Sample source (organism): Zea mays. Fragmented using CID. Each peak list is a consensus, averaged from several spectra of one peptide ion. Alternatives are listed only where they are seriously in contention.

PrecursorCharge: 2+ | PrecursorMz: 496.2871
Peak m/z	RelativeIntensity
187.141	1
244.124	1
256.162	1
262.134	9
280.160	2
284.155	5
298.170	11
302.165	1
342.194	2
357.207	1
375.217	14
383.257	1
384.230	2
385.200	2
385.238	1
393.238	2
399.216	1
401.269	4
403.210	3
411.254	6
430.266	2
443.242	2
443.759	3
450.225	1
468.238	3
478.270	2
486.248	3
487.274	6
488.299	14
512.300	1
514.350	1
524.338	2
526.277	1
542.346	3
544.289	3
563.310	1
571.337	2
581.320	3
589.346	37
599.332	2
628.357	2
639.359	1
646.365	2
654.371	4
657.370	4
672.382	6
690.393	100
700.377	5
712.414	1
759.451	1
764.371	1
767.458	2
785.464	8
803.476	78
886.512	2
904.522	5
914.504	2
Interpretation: STLTTLIDK - firm, 99%
Elemental formula: C43H78N10O16; Calculated monoisotopic mass: 990.5597 Da; Bonds covered: 7 of 8; Protein: Thioredoxin M-type, chloroplastic (TRM1, Q41864); Residues: 154-162; Organism: Zea mays; Stretches of unproven order: D8-K9
Ions assigned:
  262.134 y2 +DK
  375.217 y3 +I
  488.299 y4 +L
  589.346 y5 +T
  690.393 y6 +T
  803.476 y7 +L
  904.522 y8 +T
  302.165 b3 +STL
  403.210 b4 +T
  244.124 y2-H2O
  357.207 y3-H2O
  571.337 y5-H2O
  672.382 y6-H2O
  785.464 y7-H2O
  393.238 y7-H2O^2
  886.512 y8-H2O
  443.759 y8-H2O^2
  284.155 b3-H2O
  385.200 b4-H2O
  486.248 b5-H2O
  599.332 b6-H2O
  712.414 b7-H2O
  487.274 prec-H2O^2
  342.194 int(LID)
  443.242 int(TLID)